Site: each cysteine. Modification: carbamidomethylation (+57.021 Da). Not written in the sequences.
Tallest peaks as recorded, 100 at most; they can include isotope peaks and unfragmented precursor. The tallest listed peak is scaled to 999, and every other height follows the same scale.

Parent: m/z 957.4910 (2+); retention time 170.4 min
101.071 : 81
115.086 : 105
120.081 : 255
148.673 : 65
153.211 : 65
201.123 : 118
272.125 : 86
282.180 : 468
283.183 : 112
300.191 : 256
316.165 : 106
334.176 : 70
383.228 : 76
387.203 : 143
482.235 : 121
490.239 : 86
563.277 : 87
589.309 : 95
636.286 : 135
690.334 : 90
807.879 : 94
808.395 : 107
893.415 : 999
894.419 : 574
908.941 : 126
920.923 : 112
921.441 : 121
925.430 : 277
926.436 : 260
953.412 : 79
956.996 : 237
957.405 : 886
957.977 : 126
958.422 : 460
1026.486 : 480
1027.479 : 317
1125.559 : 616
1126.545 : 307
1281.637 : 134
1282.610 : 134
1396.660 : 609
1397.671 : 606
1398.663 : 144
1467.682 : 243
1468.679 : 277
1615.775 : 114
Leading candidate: LSVFAN(+0.98)GVVTSIQDRYGS (near certain)
Theoretical neutral mass: 1912.9531 Da | Precursor mass error: +7.5 ppm | Bonds covered: 10 of 17 | Protein match: ADP-ribosylation factor GTPase-activating protein 3 (ARFGAP3, Q9NP61) | Position in protein: 499-516 | Protein's organism: Homo sapiens | Neutral mass: 1912.967 Da
Labelled peaks:
ion	m/z
y10	1125.559
y13	1396.660
y13 iso1	1397.671
y9	1026.486
b3-H2O	282.180
y8	925.430
y14 iso1	1468.679
y8 iso1	926.436
b3	300.191
Imm-F	120.081
y14	1467.682
y13 iso2	1398.663
y12	1281.637
y4	482.235
b2	201.123
b3-H2O iso1	283.183
internal-SVF-H2O	316.165
y15++	807.879
b7	690.334
y10++	563.277
Imm-Q	101.071
internal-SVF	334.176

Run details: Sample source (organism): Homo sapiens. Experimental condition: material: prostate tissue (FFPE radical prostatectomy); extract: whole cell protein extract, SAX fractionated; method: Super-SILAC spike-in reference, Q Exactive. These are HCD spectra.